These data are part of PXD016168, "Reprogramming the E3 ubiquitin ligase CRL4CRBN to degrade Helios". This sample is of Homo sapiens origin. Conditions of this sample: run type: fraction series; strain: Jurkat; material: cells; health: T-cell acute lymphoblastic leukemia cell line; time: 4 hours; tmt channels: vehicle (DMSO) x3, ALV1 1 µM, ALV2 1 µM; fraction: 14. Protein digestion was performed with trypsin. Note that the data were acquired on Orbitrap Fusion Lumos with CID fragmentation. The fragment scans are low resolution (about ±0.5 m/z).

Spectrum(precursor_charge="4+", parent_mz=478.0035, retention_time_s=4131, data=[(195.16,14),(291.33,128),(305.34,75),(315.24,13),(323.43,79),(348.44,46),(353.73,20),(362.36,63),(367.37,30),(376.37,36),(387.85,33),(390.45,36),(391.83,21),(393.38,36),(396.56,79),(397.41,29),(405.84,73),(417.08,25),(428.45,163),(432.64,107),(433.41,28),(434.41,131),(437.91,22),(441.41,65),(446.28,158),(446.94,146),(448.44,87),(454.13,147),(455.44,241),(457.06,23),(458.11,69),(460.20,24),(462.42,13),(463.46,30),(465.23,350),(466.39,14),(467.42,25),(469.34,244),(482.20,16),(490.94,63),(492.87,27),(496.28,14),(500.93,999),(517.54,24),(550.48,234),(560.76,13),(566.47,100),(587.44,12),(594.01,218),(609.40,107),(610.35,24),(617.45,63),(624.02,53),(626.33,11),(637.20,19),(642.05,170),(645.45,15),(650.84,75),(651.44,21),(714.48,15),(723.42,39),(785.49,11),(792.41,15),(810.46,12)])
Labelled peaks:
376.37: y1 +K(tmt)
465.23: y6++
500.93: y7++ +A
550.48: y8++ +V
594.01: y9++ +S
650.84: y10++ +N
434.41: y10+++
609.40: b6
723.42: b7 +N
405.84: b8++ +S
455.44: b9++ +V
490.94: b10++ +A
642.05: y10-H2O++
446.28: b9-H2O++
610.35: b6 M+1
Proposed sequence: GHFGPINSVAFHPDGK(tmt)
Probability correct: 0.99
Other candidates: n/a
Mods: a TMT 6/10/11-plex tag on K16 | Calculated mass: 1907.9845 Da | Backbone bonds with an ion: 6 of 15 | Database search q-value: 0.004 | Protein match: Eukaryotic translation initiation factor 3 subunit I (EIF3I, Q13347) | Residues: 283-298 | Organism: Homo sapiens | Precursor neutral mass: 1907.985 Da | Order not shown by the fragments: G1-I6, F11-G15